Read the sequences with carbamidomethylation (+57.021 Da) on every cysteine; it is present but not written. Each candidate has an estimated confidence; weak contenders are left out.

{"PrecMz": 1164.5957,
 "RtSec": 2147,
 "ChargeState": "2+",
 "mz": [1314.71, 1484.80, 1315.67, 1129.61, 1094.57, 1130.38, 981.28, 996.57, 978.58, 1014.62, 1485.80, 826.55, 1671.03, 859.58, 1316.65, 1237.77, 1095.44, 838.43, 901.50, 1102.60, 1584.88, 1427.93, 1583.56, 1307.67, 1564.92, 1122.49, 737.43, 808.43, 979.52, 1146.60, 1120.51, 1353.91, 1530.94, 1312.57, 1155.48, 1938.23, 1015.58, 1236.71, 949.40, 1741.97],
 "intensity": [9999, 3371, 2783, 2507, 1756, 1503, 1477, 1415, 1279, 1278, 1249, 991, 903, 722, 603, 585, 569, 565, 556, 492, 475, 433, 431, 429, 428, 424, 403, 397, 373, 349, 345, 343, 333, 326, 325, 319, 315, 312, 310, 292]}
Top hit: VISEASASVGIPDGWIQNLESR (0.90)
Elemental formula: C101H162N28O35; Explained intensity: 61%; Backbone bonds with an ion: 8 of 21; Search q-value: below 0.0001; Source protein: Gamma-glutamyl phosphate reductase (proA, A0AAC9W596); Protein positions: 157-178; Taxon: Eubacterium limosum; Observed mass: 2327.177 Da; Order taken from the database: V1-S6, S8-V9, P12-D13, G14-W15, I16-L19, E20-R22
Fragment ions:
- 826.55: b9-H2O
- 859.58: y7
- 901.50: b10
- 996.57: b11-H2O
- 1014.62: b11
- 1015.58: b11 13C
- 1102.60: y9
- 1314.71: y11
- 1315.67: y11 13C
- 1427.93: y12
- 1484.80: y13
- 1485.80: y13 13C
- 1564.92: b16-H2O
- 1671.03: y15
- 1741.97: y16
- 1938.23: b19

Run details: Sample species: Eubacterium limosum. The sample was digested using trypsin. Spectrometer: Orbitrap Fusion. Fragment m/z values are accurate only to about 0.5.